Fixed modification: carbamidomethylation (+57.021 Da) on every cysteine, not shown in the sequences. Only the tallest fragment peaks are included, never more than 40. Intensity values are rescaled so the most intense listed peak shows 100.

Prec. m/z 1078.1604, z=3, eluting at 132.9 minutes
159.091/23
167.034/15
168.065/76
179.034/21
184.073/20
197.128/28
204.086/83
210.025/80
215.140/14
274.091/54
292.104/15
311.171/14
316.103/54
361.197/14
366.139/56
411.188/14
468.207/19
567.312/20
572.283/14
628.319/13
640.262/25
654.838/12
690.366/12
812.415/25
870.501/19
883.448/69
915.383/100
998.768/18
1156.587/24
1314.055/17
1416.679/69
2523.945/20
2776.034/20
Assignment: [Gln->pyro-Glu]-QLDAGGDQFVVGANMNDTPYCLASSATVGYK (90%)
PTMs: cyclisation to pyroglutamate on the N-terminus
Elemental formula: C139H210N36O49S2
Calculated mass: 3231.4489 Da
Precursor error: +3.2 ppm
Share of listed intensity explained: 34%
Cleavages seen: 8 of 30
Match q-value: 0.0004
Protein match: Fish-egg lectin isoform X1 (fel, A0ABM3F1X3)
Precursor neutral mass: 3231.459 Da
Order taken from the database: Q1-A4, G6-D7, Q8-F9, V10-T18, P19-L22, S24-A26, T27-K31
Fragment matches:
a2	197.128
b4	411.188
b5	468.207
y5	567.312
b7	640.262
y8	812.415
y9	883.448
b9	915.383
y13	1416.679

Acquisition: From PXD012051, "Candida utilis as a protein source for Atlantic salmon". This sample is of Salmo salar origin. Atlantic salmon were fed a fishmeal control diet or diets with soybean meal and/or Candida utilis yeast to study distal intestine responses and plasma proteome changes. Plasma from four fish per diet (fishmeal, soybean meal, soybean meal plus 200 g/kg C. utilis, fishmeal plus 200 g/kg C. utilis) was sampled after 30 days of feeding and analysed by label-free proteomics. The peptides result from digestion with trypsin. The experiment used Q Exactive as its mass spectrometer.